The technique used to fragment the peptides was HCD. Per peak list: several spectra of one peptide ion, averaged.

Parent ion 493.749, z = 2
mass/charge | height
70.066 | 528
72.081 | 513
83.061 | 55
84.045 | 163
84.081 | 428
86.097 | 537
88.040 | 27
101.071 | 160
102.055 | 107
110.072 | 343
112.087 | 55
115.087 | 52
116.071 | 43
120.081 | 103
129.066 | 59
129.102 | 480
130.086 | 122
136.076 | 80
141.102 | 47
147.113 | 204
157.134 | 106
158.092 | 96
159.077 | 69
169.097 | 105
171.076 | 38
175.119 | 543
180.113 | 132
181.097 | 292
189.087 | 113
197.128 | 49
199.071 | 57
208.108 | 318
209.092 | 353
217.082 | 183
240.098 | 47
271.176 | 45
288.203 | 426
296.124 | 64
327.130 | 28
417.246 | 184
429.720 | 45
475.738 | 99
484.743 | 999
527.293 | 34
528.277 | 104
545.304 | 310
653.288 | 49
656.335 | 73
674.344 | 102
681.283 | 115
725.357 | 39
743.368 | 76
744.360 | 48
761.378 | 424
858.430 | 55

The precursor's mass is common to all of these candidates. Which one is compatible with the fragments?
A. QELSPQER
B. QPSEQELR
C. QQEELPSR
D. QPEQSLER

B, that is, QPSEQELR. Counting the matched b and y ions gives 3 for A, 8 for B, 4 for C and 5 for D.

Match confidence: 99%
Peak annotations: Imm-P = 70.066; Imm-E-H2O = 84.045; Imm-L/I = 86.097; a1 = 101.071; Imm-E = 102.055; Imm-R-NH3 = 112.087; y1-NH3 = 158.092; y1 = 175.119; internal-SE-CO = 189.087; internal-SE-H2O = 199.071; b2-H2O = 208.108; b2-NH3 = 209.092; internal-SE = 217.082; y2-NH3 = 271.176; y2 = 288.203; b3-NH3 = 296.124; y3 = 417.246; y7^2 = 429.720; p-H2O^2 = 484.743; y4-H2O = 527.293; y4-NH3 = 528.277; y4 = 545.304; y5-H2O = 656.335; y5 = 674.344; b6-H2O = 681.283; y6-H2O = 743.368; y6-H2O 13C = 744.360; y6 = 761.378; y7 = 858.430